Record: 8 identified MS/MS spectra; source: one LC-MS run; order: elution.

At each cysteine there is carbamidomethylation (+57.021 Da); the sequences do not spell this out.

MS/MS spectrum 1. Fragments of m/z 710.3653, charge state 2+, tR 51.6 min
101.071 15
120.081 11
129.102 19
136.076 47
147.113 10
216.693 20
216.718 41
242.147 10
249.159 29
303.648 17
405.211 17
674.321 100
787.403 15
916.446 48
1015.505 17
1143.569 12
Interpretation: YIQVEIPSGSGNR
How sure: 90%
Lower-ranked matches: n/a
Modifications: none
Share of listed intensity explained: 73%
Explained peaks: 674.321 [y7], 787.403 [y8], 916.446 [y9], 1015.505 [y10], 1143.569 [y11], 405.211 [b3], 249.159 [a2], 242.147 [int IQ], 101.071 [Imm-Q], 136.076 [Imm-Y]

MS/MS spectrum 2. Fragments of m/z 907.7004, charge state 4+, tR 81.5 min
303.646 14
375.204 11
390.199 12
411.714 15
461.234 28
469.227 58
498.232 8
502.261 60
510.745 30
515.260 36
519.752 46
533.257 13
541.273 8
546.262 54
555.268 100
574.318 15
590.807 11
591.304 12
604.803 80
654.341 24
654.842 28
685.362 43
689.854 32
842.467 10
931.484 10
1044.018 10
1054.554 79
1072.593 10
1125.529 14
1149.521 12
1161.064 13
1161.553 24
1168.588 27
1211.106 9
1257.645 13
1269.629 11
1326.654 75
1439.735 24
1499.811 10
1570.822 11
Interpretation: RATADVAHDTAVVAYANDSEAAENLKEQLLANEK
How sure: 90%
Lower-ranked matches: n/a
Modifications: none
Share of listed intensity explained: 61%
Explained peaks: 390.199 [y3], 461.234 [y4], 574.318 [y5], 1072.593 [y9], 1499.811 [y13], 1570.822 [y14], 1044.018 [y19++], 1125.529 [y20++], 1161.064 [y21++], 515.260 [b5], 685.362 [b7], 411.714 [b8++], 469.227 [b9++], 519.752 [b10++], 555.268 [b11++], 604.803 [b12++], 654.341 [b13++], 689.854 [b14++], 498.232 [b5-NH3], 510.745 [b10-H2O++], 546.262 [b11-H2O++], 654.842 [b13++ iso1]
Probable co-eluting peptide: GAVFIGTNPDLNIPTER, charge 2, m/z 907.48; its peaks: 375.204 [b4], 502.261 [y4], 842.467 [y7], 1054.554 [y9], 1168.588 [y10], 1326.654 [y12]

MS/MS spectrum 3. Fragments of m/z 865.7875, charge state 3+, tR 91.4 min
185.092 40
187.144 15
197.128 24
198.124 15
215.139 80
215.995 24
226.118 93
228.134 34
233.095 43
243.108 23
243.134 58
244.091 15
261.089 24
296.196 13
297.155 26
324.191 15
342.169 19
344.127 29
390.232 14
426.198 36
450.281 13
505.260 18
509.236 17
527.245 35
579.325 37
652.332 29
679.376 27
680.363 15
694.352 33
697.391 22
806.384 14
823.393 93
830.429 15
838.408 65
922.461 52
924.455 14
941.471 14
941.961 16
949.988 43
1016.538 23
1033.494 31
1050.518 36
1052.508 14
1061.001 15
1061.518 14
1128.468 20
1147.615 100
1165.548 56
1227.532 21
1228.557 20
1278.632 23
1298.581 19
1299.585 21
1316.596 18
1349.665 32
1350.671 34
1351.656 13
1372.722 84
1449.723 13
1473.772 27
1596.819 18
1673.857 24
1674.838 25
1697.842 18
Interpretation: ELVQNLPQAETPQPVIWFDKDK
How sure: 90%
Lower-ranked matches: n/a
Modifications: none
Share of listed intensity explained: 38%
Explained peaks: 390.232 [y3], 505.260 [y4], 652.332 [y5], 838.408 [y6], 1147.615 [y9], 1372.722 [y11], 1473.772 [y12], 1673.857 [y14], 949.988 [y16++], 243.134 [b2], 697.391 [b6], 941.471 [y16-NH3++], 324.191 [b3-H2O], 679.376 [b6-H2O], 680.363 [b6-NH3], 215.139 [a2], 297.155 [int PQA], 426.198 [int PQAE], 527.245 [int PQAET]
Probable co-eluting peptide: EMTLNDGHTFVALDQVEDEFKR, charge 3, m/z 865.41; its peaks: 261.089 [b2], 450.281 [y3], 579.325 [y4], 694.352 [y5], 823.393 [y6], 922.461 [y7], 1050.518 [y8], 1165.548 [y9], 1278.632 [y10], 1316.596 [b12], 1349.665 [y11]

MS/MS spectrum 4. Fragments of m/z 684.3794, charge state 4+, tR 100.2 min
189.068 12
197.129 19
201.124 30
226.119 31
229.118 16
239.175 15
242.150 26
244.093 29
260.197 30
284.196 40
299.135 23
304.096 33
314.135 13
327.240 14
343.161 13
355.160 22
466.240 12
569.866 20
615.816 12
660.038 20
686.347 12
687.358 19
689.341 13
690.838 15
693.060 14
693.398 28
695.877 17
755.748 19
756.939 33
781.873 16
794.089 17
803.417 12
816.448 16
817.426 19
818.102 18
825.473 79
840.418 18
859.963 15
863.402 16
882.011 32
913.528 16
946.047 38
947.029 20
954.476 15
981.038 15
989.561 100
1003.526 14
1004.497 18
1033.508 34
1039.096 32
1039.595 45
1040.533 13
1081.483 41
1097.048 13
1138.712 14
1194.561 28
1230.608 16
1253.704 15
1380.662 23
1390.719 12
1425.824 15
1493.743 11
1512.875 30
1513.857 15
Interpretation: LGLADGMVSGAIHSTADTVRPALQIIK
How sure: 90%
Lower-ranked matches: n/a
Modifications: none
Share of listed intensity explained: 54%
Explained peaks: 260.197 [y2], 1138.712 [y10], 569.866 [y10++], 1425.824 [y13], 1512.875 [y14], 756.939 [y14++], 825.473 [y15++], 882.011 [y16++], 946.047 [y18++], 989.561 [y19++], 660.038 [y19+++], 1039.096 [y20++], 693.060 [y20+++], 755.748 [y22+++], 794.089 [y23+++], 284.196 [b3], 981.038 [y19-NH3++], 954.476 [b11-H2O], 840.418 [b18-H2O++], 189.068 [int GM], 201.124 [int TV], 242.150 [int LQ], 244.093 [int ADG], 304.096 [int DGM], 693.398 [y20+++ iso1], 1039.595 [y20++ iso1]

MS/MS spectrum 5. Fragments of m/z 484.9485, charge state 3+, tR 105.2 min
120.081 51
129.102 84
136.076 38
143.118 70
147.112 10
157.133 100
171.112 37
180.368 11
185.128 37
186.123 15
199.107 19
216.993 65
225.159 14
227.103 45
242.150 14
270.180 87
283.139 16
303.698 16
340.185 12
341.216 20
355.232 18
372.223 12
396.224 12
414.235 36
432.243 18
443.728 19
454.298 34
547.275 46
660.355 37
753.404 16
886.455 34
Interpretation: QLVIVHGGGFAINK
How sure: 90%
Lower-ranked matches: n/a
Modifications: none
Share of listed intensity explained: 20%
Explained peaks: 147.112 [y1], 242.150 [b2], 341.216 [b3], 454.298 [b4], 129.102 [y1-H2O], 120.081 [Imm-F]

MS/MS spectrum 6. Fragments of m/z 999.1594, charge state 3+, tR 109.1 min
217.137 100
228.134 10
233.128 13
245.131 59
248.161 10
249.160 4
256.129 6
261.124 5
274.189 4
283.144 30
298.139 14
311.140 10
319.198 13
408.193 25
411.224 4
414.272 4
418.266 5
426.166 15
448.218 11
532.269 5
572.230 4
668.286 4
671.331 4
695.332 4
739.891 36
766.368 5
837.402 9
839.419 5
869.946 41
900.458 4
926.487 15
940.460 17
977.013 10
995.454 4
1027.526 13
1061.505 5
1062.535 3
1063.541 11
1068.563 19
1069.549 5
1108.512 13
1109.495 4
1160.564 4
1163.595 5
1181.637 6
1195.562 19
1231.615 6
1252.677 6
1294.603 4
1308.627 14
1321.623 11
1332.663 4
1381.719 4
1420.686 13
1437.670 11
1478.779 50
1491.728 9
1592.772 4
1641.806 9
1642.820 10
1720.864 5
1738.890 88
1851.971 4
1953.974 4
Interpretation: MIYFDNSATTLPYPEAIKTYEEVATK
How sure: 99%
Lower-ranked matches: n/a
Modifications: none
Share of listed intensity explained: 73%
Explained peaks: 248.161 [y2], 319.198 [y3], 418.266 [y4], 839.419 [y7], 940.460 [y8], 1068.563 [y9], 1181.637 [y10], 1252.677 [y11], 1381.719 [y12], 1478.779 [y13], 739.891 [y13++], 1738.890 [y15], 869.946 [y15++], 1851.971 [y16], 926.487 [y16++], 977.013 [y17++], 1027.526 [y18++], 1163.595 [y21++], 245.131 [b2], 408.193 [b3], 1160.564 [b20++], 1720.864 [y15-H2O], 217.137 [a2], 233.128 [int PY-CO], 261.124 [int PY], 283.144 [int YF-CO], 298.139 [int PEA], 311.140 [int YF], 411.224 [int PEAI], 414.272 [int AIKT], 426.166 [int YFD]

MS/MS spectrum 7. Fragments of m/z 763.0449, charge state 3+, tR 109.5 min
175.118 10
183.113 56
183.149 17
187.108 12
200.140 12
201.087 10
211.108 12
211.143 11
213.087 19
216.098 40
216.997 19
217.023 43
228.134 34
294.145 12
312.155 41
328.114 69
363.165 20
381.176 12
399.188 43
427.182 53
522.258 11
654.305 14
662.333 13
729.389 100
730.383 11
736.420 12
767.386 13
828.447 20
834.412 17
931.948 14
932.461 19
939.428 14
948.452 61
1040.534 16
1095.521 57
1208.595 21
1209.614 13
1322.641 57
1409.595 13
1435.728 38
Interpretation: [Gln->pyro-Glu]-QVTNPDDVINLFNATEEEKK
How sure: 90%
Lower-ranked matches: n/a
Modifications: cyclisation to pyroglutamate on the N-terminus
Share of listed intensity explained: 37%
Explained peaks: 662.333 [y5], 834.412 [y7], 948.452 [y8], 1095.521 [y9], 1208.595 [y10], 1322.641 [y11], 1435.728 [y12], 211.108 [b2], 312.155 [b3], 294.145 [b3-H2O], 183.113 [a2], 654.305 [int PDDVIN]

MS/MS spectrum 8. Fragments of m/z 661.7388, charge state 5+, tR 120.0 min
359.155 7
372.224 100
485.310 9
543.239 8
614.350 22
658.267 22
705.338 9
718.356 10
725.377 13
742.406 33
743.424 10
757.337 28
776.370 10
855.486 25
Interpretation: DPSTAADVFSLPHDQLGQLVDSGVIQEIPQK
How sure: 90%
Lower-ranked matches: n/a
Modifications: none
Share of listed intensity explained: 87%
Explained peaks: 372.224 [y3], 485.310 [y4], 614.350 [y5], 742.406 [y6], 855.486 [y7], 543.239 [b6], 658.267 [b7], 757.337 [b8], 725.377 [y6-NH3], 359.155 [int TAAD]

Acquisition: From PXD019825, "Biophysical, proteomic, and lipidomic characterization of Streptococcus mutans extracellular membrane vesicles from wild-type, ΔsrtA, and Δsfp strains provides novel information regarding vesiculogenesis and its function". The sample analysed here came from Streptococcus mutans serotype C. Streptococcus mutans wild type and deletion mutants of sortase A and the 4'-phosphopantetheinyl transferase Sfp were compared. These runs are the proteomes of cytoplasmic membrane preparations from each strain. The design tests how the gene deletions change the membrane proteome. Sample details: material: cytoplasmic membrane; medium: Terleckyj defined medium; genotype: srtA deletion. The enzyme used for digestion was trypsin. The mass spectrometer was Q Exactive HF.